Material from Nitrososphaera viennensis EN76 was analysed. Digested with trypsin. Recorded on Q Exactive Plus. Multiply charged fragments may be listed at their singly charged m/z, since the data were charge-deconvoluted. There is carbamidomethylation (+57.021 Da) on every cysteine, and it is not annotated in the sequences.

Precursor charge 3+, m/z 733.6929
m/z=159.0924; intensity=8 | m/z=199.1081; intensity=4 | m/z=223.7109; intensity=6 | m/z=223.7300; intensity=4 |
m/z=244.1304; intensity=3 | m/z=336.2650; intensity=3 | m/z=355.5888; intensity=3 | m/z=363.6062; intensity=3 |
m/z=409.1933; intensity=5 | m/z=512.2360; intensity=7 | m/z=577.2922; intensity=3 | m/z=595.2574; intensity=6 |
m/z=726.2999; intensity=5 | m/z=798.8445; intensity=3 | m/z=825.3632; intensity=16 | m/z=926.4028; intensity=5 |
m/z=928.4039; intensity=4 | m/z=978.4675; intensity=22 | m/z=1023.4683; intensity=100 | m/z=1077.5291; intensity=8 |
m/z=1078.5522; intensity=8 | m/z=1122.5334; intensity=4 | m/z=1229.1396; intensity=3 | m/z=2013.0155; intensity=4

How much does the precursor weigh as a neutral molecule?
Taking the proton mass 1.00728 off the m/z and then multiplying by 3 gives 2198.057 Da.

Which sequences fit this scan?
  DKYGLSWQVVPTVMGEMMK - firm

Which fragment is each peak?
immonium W 159.0924 | int(PT) 199.1081 | b2 244.1304 | y3 409.1933 | y9^2+ 512.2360 | b5 577.2922 | y5 595.2574 | y6 726.2999 | y7 825.3632 | y8 926.4028 | b8 978.4675 | y9 1023.4683 | b9 1077.5291 | y10 1122.5334